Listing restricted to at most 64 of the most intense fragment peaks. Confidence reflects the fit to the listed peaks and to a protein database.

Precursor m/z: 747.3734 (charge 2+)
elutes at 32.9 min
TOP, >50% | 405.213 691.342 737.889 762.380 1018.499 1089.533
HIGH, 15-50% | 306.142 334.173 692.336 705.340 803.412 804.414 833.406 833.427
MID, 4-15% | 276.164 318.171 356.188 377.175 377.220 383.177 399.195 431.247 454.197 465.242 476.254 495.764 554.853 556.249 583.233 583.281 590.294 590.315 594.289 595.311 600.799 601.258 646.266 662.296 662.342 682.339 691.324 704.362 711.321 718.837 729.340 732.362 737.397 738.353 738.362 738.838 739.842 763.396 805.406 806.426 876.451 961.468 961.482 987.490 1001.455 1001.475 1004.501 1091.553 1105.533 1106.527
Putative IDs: {"AAYVAGQAAPEFGGGK": "99%"}
Chemical formula: C67H100N18O21 | Calculated monoisotopic mass: 1492.7310 Da | Precursor error: +0.8 ppm | Bond coverage: 10 of 15 | Source protein: S-adenosylmethionine synthase (NEF87_002542, A0ABY6HTQ9) | Location: 63-78 | Species: Candidatus Lokiarchaeum | Neutral mass: 1492.732 Da | Order not shown by the fragments: A1-Y3, G13-K16
Matched peaks:
b3	306.142
y4	318.171
int(AYV)	334.173
a4	377.220
b4	405.213
y5	465.242
b5	476.254
y6	594.289
y7	691.342
b8	732.362
parent-H2O++	738.362
y8	762.380
b9	803.412
y9	833.406
y10	961.468
y11-NH3	1001.475
y11	1018.499
y12	1089.533
Further peaks fit a co-eluting peptide: GETTTEAVDAATAEK (2+), giving y6 590.315, y7 705.340, y8 804.414, y11 1105.533

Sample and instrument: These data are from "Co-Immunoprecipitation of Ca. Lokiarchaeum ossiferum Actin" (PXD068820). The biological material was derived from Candidatus Lokiarchaeum ossiferum. Sample details: material: formaldehyde-crosslinked cell lysate; treatment: anti-Lokiactin antibody pull-down; extract: immunoprecipitation, on-bead digest. The enzyme used for digestion was trypsin. Acquisition instrument: timsTOF HT.